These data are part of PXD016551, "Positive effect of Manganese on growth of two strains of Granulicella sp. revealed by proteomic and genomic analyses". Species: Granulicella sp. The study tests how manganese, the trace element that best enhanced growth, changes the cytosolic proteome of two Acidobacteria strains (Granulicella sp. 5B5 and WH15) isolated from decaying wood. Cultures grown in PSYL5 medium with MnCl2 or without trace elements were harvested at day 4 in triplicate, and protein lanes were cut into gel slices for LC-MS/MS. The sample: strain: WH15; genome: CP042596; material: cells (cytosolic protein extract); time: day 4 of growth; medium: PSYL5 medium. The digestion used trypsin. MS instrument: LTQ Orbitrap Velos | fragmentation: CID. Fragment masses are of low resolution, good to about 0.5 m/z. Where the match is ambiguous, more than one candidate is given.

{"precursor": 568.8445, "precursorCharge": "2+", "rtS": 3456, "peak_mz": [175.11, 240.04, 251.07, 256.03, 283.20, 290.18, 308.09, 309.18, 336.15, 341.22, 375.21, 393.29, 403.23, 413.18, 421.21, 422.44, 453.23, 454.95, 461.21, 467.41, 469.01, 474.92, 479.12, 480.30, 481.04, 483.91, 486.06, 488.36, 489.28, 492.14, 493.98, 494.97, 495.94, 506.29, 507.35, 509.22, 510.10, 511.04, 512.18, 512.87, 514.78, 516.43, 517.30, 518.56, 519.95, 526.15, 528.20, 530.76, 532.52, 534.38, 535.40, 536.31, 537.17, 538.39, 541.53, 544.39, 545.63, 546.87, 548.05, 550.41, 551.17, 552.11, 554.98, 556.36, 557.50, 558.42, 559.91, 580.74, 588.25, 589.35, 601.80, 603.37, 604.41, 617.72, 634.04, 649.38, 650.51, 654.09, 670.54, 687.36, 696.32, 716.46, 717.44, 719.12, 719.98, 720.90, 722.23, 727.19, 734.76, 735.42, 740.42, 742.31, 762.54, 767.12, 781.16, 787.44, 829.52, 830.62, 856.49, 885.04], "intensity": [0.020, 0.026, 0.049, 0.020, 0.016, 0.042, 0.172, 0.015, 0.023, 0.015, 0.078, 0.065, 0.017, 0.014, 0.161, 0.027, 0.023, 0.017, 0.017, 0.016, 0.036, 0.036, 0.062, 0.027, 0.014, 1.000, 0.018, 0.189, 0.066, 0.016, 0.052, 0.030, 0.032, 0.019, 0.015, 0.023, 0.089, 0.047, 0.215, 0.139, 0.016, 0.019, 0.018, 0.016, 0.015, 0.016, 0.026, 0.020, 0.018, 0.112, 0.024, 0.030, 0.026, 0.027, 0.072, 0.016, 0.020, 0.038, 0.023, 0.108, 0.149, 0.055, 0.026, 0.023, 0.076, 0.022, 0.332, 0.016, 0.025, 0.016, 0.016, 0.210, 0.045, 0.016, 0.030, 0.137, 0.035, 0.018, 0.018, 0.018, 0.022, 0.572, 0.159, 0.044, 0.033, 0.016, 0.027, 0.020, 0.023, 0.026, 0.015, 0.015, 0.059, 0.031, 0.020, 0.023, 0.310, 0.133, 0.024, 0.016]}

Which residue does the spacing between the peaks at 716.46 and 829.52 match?
The gap is 113.06, which matches leucine or isoleucine (L/I), residue mass 113.08.

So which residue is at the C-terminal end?
Arginine [R].

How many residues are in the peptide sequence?
Length: 10 residues.

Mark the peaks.
375.21 -> y(3) +SLR; 488.36 -> y(4) +I; 603.37 -> y(5) +D; 716.46 -> y(6) +L; 829.52 -> y(7) +L; 483.91 -> y(8)++ +H; 512.18 -> y(9)++ +G; 308.09 -> b(3) +IGH; 421.21 -> b(4) +L; 534.38 -> b(5) +L; 649.38 -> b(6) +D; 762.54 -> b(7) +I; 290.18 -> b(3)-H2O; 393.29 -> a(4); 559.91 -> precursor-H2O++; 489.28 -> y(4) 13C; 535.40 -> b(5) 13C; 604.41 -> y(5) 13C; 650.51 -> b(6) 13C; 717.44 -> y(6) 13C; 830.62 -> y(7) 13C

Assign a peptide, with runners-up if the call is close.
{"IGHLLDISLR": 0.99}